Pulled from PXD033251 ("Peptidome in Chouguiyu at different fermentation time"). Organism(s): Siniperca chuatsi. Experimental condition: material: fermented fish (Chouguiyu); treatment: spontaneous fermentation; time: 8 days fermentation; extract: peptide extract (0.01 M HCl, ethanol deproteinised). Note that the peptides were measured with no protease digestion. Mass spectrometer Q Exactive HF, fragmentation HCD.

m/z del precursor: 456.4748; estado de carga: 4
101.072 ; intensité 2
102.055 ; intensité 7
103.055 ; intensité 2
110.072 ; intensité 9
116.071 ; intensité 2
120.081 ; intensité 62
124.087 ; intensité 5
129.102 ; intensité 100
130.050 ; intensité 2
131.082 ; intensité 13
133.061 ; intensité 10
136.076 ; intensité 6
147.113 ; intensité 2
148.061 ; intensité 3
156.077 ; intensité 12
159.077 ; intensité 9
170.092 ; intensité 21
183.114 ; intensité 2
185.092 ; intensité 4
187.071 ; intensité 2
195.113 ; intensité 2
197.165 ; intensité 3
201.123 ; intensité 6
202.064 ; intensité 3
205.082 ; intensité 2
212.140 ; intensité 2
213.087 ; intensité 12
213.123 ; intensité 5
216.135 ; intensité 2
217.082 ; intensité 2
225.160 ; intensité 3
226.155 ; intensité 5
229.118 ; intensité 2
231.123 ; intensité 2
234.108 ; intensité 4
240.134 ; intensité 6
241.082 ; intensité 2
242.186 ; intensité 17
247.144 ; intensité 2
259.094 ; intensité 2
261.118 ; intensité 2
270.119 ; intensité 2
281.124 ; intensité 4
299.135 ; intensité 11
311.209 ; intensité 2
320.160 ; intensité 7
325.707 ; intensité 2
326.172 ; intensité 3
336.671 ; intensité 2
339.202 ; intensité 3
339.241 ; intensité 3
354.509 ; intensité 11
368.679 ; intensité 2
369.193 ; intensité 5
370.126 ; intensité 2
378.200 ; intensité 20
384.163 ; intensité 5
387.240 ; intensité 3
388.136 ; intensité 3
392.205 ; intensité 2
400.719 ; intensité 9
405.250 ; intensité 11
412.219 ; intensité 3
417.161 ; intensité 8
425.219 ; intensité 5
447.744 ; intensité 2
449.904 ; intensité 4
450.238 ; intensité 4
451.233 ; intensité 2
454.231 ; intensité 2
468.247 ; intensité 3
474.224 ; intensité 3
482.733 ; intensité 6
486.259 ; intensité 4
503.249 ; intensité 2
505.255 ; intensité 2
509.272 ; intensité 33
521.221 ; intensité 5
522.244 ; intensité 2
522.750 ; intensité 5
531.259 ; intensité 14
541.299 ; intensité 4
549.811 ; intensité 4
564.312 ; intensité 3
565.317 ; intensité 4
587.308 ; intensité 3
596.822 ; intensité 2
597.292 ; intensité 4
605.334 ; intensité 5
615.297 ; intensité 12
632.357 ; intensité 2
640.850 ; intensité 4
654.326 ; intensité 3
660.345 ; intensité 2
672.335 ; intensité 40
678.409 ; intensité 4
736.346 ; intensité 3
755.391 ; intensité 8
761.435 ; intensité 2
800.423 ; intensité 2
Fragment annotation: 156.077 (y1) | 270.119 (y2) | 384.163 (y3) | 521.221 (y4) | 261.118 (y4++) | 736.346 (y6) | 368.679 (y6++) | 425.219 (y7++) | 482.733 (y8++) | 531.259 (y9++) | 354.509 (y9+++) | 486.259 (b4) | 615.297 (b5) | 474.224 (y8-NH3++) | 522.750 (y9-NH3++) | 339.202 (b3-H2O) | 468.247 (b4-H2O) | 597.292 (b5-H2O) | 326.172 (internal PDL) | 370.126 (internal EEE-H2O) | 388.136 (internal EEE) | 541.299 (internal PDLSK) | 102.055 (imm(E)) | 110.072 (imm(H)) | 120.081 (imm(F))
Candidate: KVEEEFPDLSKHNNH, probability 0.99
Mass error: +3.0 ppm
Intensity explained: 28%
Protein match: creatine kinase (C7ASM1)
Location: 15-29
Observed mass: 1821.870 Da
Order not fixed by the main ion series: K1-E4, S10-K11